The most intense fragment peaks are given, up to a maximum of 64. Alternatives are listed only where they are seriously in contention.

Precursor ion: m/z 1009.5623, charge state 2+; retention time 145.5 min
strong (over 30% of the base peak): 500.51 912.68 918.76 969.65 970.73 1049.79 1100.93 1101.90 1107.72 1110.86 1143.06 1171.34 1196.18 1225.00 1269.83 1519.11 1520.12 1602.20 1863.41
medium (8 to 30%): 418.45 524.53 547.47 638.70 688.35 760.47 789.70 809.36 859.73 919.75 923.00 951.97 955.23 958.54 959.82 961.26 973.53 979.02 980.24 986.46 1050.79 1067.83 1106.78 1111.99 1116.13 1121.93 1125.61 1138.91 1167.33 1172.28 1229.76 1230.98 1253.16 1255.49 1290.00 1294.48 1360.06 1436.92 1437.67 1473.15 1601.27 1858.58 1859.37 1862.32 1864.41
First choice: [TMTpro]-IELEEMGPSLDLVLR
Estimated probability: 99%
Monoisotopic mass: 2017.1090 Da
Source protein: Ribosome production factor 2 homolog (RPF2, Q9H7B2)
Location: 212-226
Precursor neutral mass: 2017.110 Da
Residues whose order the peaks leave open: L3-E4, P8-D11, L12-R15
Ions assigned: [(969.65, "y9"), (918.76, "b5"), (500.51, "y4"), (1049.79, "b6"), (912.68, "y8"), (1100.93, "y10"), (970.73, "y9 iso1"), (1519.11, "b11"), (789.70, "b4"), (547.47, "b2"), (418.45, "b1"), (1229.76, "y11"), (919.75, "b5 iso1"), (1050.79, "b6 iso1"), (1601.27, "y14"), (1106.78, "b7")]

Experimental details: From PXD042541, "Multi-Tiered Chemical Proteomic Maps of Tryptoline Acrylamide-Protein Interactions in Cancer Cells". The sample derives from Homo sapiens. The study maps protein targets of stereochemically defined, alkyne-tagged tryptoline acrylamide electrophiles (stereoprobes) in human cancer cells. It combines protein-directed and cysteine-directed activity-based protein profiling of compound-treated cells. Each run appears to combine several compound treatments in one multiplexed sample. The sample: strain: Ramos; material: cells. Enzyme: trypsin. The peptide ions were fragmented by CID. The fragment scans are low resolution (about ±0.5 m/z).